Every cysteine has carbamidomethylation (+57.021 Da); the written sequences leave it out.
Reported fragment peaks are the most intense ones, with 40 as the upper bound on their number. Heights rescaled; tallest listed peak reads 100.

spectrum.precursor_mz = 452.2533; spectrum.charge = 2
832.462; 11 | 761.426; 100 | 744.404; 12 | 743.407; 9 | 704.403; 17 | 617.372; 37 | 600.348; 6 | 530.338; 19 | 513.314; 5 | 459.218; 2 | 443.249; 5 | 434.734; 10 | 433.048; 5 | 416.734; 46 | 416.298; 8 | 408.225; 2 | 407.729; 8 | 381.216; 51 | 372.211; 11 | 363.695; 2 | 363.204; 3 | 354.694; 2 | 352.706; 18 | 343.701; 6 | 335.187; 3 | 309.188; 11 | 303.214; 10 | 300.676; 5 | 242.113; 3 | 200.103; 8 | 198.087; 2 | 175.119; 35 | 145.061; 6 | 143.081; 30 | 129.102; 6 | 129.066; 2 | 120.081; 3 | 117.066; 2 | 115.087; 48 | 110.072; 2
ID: AAGSSNLKR
Probability: 0.99
Modifications: none | Calculated mass: 902.4934 Da | Error: -1.5 ppm | Cleavages seen: 8 of 8 | Species: Homo sapiens | Stretches of unproven order: none
What each peak is: a2 115.09; int GS-CO 117.07; int AG 129.07; b2 143.08; int GS 145.06; y1 175.12; b3 200.10; y5-NH3²⁺ 300.68; y2 303.21; y5²⁺ 309.19; y6-H2O²⁺ 343.70; y6²⁺ 352.71; y7-H2O²⁺ 372.21; y7²⁺ 381.22; y8-H2O²⁺ 407.73; y8-NH3²⁺ 408.23; y3 416.30; y8²⁺ 416.73; parent-H2O²⁺ 443.25; y4-NH3 513.31; y4 530.34; y5-NH3 600.35; y5 617.37; y6 704.40; y7-NH3 744.40; y7 761.43; y8 832.46

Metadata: Organism: Homo sapiens. Acquired with HCD fragmentation.